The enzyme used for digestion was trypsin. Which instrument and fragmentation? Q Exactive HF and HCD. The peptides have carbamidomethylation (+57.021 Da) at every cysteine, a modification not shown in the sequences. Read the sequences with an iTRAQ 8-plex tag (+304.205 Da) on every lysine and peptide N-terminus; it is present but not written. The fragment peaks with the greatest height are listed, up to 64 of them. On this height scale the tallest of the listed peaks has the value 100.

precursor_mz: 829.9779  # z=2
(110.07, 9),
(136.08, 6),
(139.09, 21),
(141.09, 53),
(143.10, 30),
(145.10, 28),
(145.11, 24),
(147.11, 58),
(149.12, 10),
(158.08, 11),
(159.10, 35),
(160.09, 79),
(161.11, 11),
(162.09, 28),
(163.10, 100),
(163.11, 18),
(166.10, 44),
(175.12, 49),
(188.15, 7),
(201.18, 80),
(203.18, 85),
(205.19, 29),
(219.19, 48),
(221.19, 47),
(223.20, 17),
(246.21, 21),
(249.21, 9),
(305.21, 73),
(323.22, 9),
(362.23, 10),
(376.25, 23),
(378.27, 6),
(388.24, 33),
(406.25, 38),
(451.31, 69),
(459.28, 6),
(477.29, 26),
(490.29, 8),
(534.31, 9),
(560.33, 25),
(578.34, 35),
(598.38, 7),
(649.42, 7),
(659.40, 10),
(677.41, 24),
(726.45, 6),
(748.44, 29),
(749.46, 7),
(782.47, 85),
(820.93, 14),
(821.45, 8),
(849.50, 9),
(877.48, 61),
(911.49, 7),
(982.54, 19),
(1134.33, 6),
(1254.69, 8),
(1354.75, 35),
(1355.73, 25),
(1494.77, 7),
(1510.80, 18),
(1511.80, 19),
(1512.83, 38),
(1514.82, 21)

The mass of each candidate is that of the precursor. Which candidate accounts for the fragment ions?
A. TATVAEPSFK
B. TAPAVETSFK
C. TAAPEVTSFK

It's A: TATVAEPSFK. Matched b and y ions stand at 10 for A, 4 for B and 4 for C.

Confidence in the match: firm
Assigned peaks:
mz,ion
451.31,y1
598.38,y2
782.47,y4
982.54,y6
406.25,b1
477.29,b2
578.34,b3
677.41,b4
748.44,b5
877.48,b6
560.33,b3-H2O
659.40,b4-H2O
378.27,a1
649.42,a4
305.21,intact tag